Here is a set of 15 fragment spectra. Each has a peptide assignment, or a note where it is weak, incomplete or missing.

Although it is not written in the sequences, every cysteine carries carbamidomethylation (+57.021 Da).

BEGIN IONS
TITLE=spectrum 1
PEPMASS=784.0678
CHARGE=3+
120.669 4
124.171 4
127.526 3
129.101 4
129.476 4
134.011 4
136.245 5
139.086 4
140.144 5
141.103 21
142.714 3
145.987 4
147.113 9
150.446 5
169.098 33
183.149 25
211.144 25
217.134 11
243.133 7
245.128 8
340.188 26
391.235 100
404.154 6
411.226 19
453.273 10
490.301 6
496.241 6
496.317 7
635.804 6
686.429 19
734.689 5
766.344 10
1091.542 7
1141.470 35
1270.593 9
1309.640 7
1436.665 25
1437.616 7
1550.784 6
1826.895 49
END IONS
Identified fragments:
m/z 129.101: y1-H2O
m/z 141.103: a2
m/z 147.113: y1
m/z 169.098: b2
m/z 183.149: internal PL-CO
m/z 211.144: internal PL
m/z 217.134: internal PF-CO
m/z 243.133: internal LE
m/z 245.128: internal PF
m/z 340.188: internal PLE
m/z 391.235: y3
m/z 411.226: b4
m/z 453.273: internal PLEL
m/z 490.301: y4
m/z 635.804: y11++
m/z 686.429: y6
m/z 1270.593: y11
m/z 1826.895: y16
Ranked matches:
- APLELPIFQAHGDCDPVVPFK (confidence 90%)
Mass error: -0.5 ppm; Bond coverage: 8 of 20; Residues whose order the peaks leave open: A1-P2, L3-E4, P6-A10, H11-D15, P16-V17, P19-F20

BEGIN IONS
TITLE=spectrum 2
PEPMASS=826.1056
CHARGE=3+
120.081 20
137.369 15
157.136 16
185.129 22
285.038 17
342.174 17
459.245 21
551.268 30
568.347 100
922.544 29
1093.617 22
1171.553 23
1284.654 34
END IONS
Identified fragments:
m/z 157.136: internal LA-CO
m/z 185.129: internal LA
m/z 568.347: y5
m/z 922.544: y9
m/z 1093.617: y11
m/z 1171.553: b11
m/z 1284.654: b12
Ranked matches:
- HLAYLMADQGALVGNPSAVPNLPK (confidence 60%)
- another sequence or form (confidence 40%)

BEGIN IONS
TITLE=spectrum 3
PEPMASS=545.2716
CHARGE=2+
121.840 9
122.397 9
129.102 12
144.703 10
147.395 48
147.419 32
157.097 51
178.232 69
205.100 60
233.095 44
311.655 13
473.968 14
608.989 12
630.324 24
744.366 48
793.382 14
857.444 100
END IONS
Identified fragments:
m/z 129.102: y1-H2O
m/z 205.100: a2
m/z 233.095: b2
m/z 630.324: y6
m/z 744.366: y7
m/z 857.444: y8
Ranked matches:
- TMLNANNSPK (confidence 90%)
Mass error: +0.2 ppm; Bond coverage: 3 of 9; Residues whose order the peaks leave open: T1-M2, A5-K10

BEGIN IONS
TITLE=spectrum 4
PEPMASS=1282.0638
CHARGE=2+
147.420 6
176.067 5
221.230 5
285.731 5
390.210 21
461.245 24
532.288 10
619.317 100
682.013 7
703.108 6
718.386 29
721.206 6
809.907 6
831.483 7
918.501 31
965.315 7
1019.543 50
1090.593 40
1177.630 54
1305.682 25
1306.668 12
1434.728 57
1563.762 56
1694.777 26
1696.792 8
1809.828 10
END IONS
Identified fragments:
m/z 390.210: y3
m/z 461.245: y4
m/z 532.288: y5
m/z 619.317: y6
m/z 718.386: y7
m/z 831.483: y8
m/z 918.501: y9
m/z 1019.543: y10
m/z 1090.593: y11
m/z 1177.630: y12
m/z 1305.682: y13
m/z 1434.728: y14
m/z 1563.762: y15
m/z 1694.777: y16
Ranked matches:
- TGGSSYSDNMEEQSATSLVSAASQR (confidence 99%)
Mass error: -0.4 ppm; Bond coverage: 14 of 24; Residues whose order the peaks leave open: T1-N9, S23-R25

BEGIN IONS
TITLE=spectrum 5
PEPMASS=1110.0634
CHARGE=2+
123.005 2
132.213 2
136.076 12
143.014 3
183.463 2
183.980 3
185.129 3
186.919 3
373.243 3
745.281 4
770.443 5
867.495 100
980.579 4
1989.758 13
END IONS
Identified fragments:
m/z 136.076: imm(Y)
m/z 185.129: b2
m/z 770.443: y7
m/z 867.495: y8
m/z 980.579: y9
Ranked matches:
- ALYLGDNDFETLPPEIGNLK (confidence 60%)
- another sequence or form (confidence 40%)

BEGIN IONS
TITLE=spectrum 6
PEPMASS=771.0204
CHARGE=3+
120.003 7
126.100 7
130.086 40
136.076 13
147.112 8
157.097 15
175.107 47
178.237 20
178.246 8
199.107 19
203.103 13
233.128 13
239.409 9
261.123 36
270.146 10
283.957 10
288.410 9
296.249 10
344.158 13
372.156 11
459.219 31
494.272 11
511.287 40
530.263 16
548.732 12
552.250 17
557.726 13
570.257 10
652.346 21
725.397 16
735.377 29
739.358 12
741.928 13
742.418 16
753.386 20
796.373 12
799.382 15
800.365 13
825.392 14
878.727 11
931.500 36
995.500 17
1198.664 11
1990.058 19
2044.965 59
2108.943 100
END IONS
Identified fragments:
m/z 175.107: a2
m/z 203.103: b2
m/z 494.272: y4
m/z 652.346: y6
m/z 735.377: y7-CH4SO
m/z 799.382: y7
m/z 931.500: y9-CH4SO
m/z 995.500: y9
m/z 2044.965: y18-CH4SO
m/z 2108.943: y18
Ranked matches:
- TTPEDIFHCQSPVM(+15.99)SATFAR (confidence 90%)
Mass error: -0.7 ppm; Bond coverage: 5 of 19; Residues whose order the peaks leave open: P3-S11, P12-V13, S15-A16, T17-R20

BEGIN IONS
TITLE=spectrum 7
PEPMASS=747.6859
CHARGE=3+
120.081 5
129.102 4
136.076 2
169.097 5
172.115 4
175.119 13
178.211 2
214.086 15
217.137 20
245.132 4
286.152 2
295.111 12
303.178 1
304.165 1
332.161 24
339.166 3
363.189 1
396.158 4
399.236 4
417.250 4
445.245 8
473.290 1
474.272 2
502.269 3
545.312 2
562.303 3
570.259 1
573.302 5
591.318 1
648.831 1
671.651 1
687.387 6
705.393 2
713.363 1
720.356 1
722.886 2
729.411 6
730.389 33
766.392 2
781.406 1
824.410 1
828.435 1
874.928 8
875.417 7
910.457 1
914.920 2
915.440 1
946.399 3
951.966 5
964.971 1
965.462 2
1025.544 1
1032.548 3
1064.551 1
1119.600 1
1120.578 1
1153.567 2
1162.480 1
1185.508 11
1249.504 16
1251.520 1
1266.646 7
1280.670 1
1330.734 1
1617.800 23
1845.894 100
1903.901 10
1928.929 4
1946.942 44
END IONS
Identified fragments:
m/z 120.081: imm(F)
m/z 175.119: y1
m/z 295.111: b2
m/z 332.161: b3-CH4SO
m/z 396.158: b3
m/z 473.290: y4
m/z 648.831: y11++
m/z 713.363: y6-H2O
m/z 828.435: y7
m/z 874.928: y15++
m/z 964.971: y17-H2O++
m/z 965.462: y17-NH3++
m/z 1064.551: y9-NH3
m/z 1617.800: y14
m/z 1845.894: y16
m/z 1928.929: y17-H2O
m/z 1946.942: y17
Ranked matches:
- FM(+15.99)TPMSSFNTPRPEELQGR (confidence 85%)
- another sequence or form (confidence 15%)
Mass error: +0.2 ppm; Bond coverage: 8 of 18; Residues whose order the peaks leave open: F1-M2, S6-F8, N9-R12, P13-E15, L16-G18

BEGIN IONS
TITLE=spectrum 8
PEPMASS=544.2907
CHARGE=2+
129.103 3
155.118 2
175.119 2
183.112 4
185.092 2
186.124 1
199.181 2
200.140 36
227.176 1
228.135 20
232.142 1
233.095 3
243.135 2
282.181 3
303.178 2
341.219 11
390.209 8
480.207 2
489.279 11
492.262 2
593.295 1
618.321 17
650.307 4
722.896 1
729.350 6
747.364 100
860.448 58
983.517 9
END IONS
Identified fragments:
m/z 175.119: y1
m/z 199.181: internal LI-CO
m/z 200.140: a2
m/z 227.176: internal LI
m/z 228.135: b2
m/z 232.142: y2
m/z 243.135: internal IE
m/z 303.178: y3
m/z 341.219: b3
m/z 390.209: y4
m/z 489.279: y5
m/z 618.321: y6
m/z 729.350: y7-H2O
m/z 747.364: y7
m/z 860.448: y8
Ranked matches:
- NLIEEVSAGR (confidence 99%)
Mass error: -0.1 ppm; Bond coverage: 8 of 9; Residues whose order the peaks leave open: N1-L2

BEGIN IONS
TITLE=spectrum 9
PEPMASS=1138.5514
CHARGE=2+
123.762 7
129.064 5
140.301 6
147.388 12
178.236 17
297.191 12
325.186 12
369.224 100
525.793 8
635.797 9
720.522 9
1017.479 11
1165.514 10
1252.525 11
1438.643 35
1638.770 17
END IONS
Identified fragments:
m/z 325.186: internal PGAV
m/z 369.224: y3
m/z 1017.479: y20++
m/z 1165.514: y11
m/z 1438.643: y13
m/z 1638.770: y15
Ranked matches:
- LEPGAVATVWSADSGVDHDPPR (confidence 60%)
- another sequence or form (confidence 40%)

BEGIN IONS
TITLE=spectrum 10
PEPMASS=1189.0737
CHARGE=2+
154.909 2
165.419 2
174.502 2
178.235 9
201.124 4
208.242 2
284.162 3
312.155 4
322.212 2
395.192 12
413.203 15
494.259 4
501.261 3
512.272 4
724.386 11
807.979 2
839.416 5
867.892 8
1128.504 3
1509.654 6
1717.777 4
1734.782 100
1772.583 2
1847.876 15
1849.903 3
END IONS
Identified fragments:
m/z 201.124: internal TV
m/z 312.155: b3-H2O
m/z 413.203: b4-H2O
m/z 512.272: b5-H2O
m/z 724.386: y6
m/z 839.416: y7
m/z 867.892: y16++
m/z 1128.504: y10
m/z 1509.654: y13
m/z 1717.777: y16-NH3
m/z 1734.782: y16
m/z 1847.876: y17
Ranked matches:
- ETVTVLPGASFFSSDDSFAMIR (confidence 90%)
Mass error: +0.9 ppm; Bond coverage: 6 of 21; Residues whose order the peaks leave open: E1-V5, P7-A9, S10-F12, S13-D15, S17-R22

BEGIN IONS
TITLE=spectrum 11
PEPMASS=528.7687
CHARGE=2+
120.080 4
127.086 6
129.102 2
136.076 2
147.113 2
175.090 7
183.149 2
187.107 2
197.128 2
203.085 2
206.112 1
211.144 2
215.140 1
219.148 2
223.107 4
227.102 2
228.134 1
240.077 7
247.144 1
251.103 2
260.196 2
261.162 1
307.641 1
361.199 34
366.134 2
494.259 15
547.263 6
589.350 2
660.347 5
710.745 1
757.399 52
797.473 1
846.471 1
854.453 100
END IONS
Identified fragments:
m/z 175.090: a2
m/z 183.149: internal PI-CO
m/z 203.085: b2
m/z 211.144: internal PI
m/z 361.199: y2
m/z 494.259: internal PPIAD
m/z 547.263: y4
m/z 660.347: y5
m/z 757.399: y6
m/z 854.453: y7
Ranked matches:
- AMPPIADWR (confidence 99%)
Mass error: +0.6 ppm; Bond coverage: 5 of 8; Residues whose order the peaks leave open: A1-M2, A6-D7, W8-R9

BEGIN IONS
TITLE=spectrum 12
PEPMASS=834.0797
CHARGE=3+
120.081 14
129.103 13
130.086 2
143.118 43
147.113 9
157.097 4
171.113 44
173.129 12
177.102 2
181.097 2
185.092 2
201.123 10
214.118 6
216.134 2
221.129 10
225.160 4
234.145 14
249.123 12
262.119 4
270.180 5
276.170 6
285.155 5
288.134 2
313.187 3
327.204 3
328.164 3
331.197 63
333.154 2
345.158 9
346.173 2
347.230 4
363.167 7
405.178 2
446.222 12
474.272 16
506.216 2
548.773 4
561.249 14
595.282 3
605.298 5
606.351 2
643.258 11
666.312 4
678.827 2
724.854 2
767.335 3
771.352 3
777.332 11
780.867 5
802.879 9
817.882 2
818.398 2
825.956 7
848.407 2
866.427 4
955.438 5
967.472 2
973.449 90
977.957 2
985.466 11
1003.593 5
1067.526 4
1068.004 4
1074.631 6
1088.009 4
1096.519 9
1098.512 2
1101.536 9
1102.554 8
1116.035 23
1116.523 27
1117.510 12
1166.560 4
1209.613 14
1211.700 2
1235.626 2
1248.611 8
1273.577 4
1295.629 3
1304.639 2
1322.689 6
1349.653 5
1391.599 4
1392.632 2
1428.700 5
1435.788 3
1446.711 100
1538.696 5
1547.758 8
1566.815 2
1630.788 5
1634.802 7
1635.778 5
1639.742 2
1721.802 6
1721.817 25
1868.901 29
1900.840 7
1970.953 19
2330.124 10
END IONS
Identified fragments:
m/z 120.081: imm(F)
m/z 129.103: y1-H2O
m/z 130.086: y1-NH3
m/z 143.118: a2
m/z 147.113: y1
m/z 157.097: y3-H2O++
m/z 171.113: b2
m/z 173.129: internal VT-CO
m/z 185.092: internal PS
m/z 201.123: internal VT
m/z 214.118: internal VGG
m/z 216.134: y2-H2O
m/z 221.129: internal FT-CO
m/z 234.145: y2
m/z 249.123: internal FT
m/z 262.119: internal GGF
m/z 270.180: b3
m/z 276.170: internal FK
m/z 313.187: y3-H2O
m/z 327.204: b4
m/z 331.197: y3
m/z 363.167: internal GGFT
m/z 446.222: y4
m/z 474.272: internal PTFK
m/z 561.249: y5
m/z 643.258: internal PVTDDD
m/z 777.332: y7
m/z 866.427: b9
m/z 955.438: y9-H2O
m/z 973.449: y9
m/z 985.466: y18++
m/z 1101.536: y10
m/z 1116.035: y21++
m/z 1248.611: y11
m/z 1349.653: y12
m/z 1428.700: y13-H2O
m/z 1446.711: y13
m/z 1547.758: y14
m/z 1634.802: y15
m/z 1721.817: y16
m/z 1868.901: y17
m/z 2330.124: y22
Ranked matches:
- AVVGGFTFSSTPTFKPVTDDDPSK (confidence 99%)
Mass error: +0.1 ppm; Bond coverage: 19 of 23; Residues whose order the peaks leave open: A1-V2, G5-F6, P16-V17, T18-D19

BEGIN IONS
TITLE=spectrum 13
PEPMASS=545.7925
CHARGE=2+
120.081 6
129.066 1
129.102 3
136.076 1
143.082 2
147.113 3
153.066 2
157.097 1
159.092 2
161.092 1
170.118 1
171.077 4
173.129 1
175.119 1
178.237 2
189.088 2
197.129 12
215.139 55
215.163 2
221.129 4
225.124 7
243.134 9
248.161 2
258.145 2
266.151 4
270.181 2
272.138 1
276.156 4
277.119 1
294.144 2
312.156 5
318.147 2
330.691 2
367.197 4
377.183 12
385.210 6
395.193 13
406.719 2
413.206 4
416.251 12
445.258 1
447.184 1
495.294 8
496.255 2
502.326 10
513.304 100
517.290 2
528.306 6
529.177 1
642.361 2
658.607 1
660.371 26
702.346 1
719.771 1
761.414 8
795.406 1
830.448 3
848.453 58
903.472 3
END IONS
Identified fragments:
m/z 120.081: imm(F)
m/z 129.102: y1-H2O
m/z 147.113: y1
m/z 161.092: internal ST-CO
m/z 171.077: internal ST-H2O
m/z 189.088: internal ST
m/z 215.139: a2
m/z 225.124: b2-H2O
m/z 243.134: b2
m/z 248.161: y2
m/z 266.151: internal PPA
m/z 312.156: b3-H2O
m/z 330.691: y6++
m/z 367.197: internal PPAT
m/z 413.206: b4-H2O
m/z 416.251: y4
m/z 495.294: y5-H2O
m/z 513.304: y5
m/z 642.361: y6-H2O
m/z 660.371: y6
m/z 761.414: y7
m/z 830.448: y8-H2O
m/z 848.453: y8
Ranked matches:
- EISTFPPATK (confidence 99%)
Mass error: -0.2 ppm; Bond coverage: 7 of 9; Residues whose order the peaks leave open: E1-I2, P7-A8

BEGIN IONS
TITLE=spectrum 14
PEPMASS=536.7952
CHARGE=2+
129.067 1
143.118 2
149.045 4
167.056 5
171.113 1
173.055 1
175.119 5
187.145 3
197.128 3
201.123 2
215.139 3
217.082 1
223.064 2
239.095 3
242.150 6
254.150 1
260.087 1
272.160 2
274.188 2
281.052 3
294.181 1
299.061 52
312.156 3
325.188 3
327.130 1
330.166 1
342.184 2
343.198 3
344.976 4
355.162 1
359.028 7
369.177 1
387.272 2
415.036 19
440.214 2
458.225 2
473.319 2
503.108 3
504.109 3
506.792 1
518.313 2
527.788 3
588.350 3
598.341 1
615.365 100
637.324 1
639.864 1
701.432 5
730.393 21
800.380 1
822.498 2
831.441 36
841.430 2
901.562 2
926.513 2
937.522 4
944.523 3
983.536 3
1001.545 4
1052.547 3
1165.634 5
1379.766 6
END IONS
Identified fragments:
m/z 129.067: b2
m/z 143.118: internal GL-CO
m/z 171.113: internal GL
m/z 175.119: y1
m/z 187.145: internal LT-CO
m/z 197.128: internal LT-H2O
m/z 215.139: internal LT
m/z 217.082: internal TD
m/z 242.150: b3
m/z 254.150: internal GLT-H2O
m/z 272.160: internal GLT
m/z 274.188: y2
m/z 312.156: internal LTD-H2O
m/z 325.188: b4-H2O
m/z 330.166: internal LTD
m/z 342.184: internal PML
m/z 343.198: b4
m/z 387.272: y3
m/z 440.214: b5-H2O
m/z 458.225: b5
m/z 518.313: y4
m/z 527.788: parent-H2O++
m/z 598.341: y5-NH3
m/z 615.365: y5
m/z 730.393: y6
m/z 831.441: y7
m/z 926.513: y8-H2O
m/z 944.523: y8
m/z 983.536: y9-H2O
m/z 1001.545: y9
Ranked matches:
- AGLTDPMLVR (confidence 99%)
Mass error: +1.1 ppm; Bond coverage: 9 of 9; Residues whose order the peaks leave open: none

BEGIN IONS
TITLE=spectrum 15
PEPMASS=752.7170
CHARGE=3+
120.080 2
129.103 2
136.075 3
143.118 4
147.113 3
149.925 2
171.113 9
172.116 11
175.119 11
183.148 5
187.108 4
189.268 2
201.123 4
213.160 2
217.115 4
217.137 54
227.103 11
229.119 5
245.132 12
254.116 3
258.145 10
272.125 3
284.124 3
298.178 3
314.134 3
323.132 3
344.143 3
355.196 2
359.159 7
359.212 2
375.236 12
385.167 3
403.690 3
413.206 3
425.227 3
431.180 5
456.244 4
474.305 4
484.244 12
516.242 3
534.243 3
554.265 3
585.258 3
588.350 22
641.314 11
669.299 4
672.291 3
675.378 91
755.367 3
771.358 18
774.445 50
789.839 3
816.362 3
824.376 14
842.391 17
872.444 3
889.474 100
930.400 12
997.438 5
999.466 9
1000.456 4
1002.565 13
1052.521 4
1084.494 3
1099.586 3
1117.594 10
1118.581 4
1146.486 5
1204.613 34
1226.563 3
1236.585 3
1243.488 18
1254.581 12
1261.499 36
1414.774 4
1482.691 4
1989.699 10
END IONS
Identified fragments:
m/z 143.118: a2
m/z 171.113: b2
m/z 175.119: y1
m/z 187.108: internal VS
m/z 201.123: internal LS
m/z 227.103: internal PE
m/z 229.119: internal DL
m/z 254.116: internal PSS-H2O
m/z 258.145: b3
m/z 272.125: internal PSS
m/z 298.178: internal SPL
m/z 314.134: internal SPE
m/z 355.196: b4
m/z 359.159: internal PSSS
m/z 375.236: y3
m/z 413.206: internal PLSD
m/z 431.180: internal SDLD
m/z 456.244: a5
m/z 474.305: y4
m/z 484.244: b5
m/z 588.350: y5
m/z 641.314: internal PLSDLD
m/z 675.378: y6
m/z 755.367: b8
m/z 774.445: y7
m/z 824.376: b9-H2O
m/z 842.391: b9
m/z 872.444: y8-NH3
m/z 889.474: y8
m/z 1002.565: y9
m/z 1052.521: b11
m/z 1099.586: y10-H2O
m/z 1117.594: y10
m/z 1204.613: y11
m/z 1236.585: b13-H2O
m/z 1254.581: b13
m/z 1414.774: y13
m/z 1482.691: b15
Ranked matches:
- VASPEPSSSPLSDLDVSNVTVR (confidence 99%)
Mass error: +0.5 ppm; Bond coverage: 16 of 21; Residues whose order the peaks leave open: V1-A2, P6-S8, P10-L11, T20-V21

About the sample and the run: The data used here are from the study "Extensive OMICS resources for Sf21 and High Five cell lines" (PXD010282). Species listed for the study: Spodoptera frugiperda and Trichoplusia ni. Peptides were produced with trypsin as the protease. Fragment peaks have been charge-reduced to 1+ wherever their charge could be determined.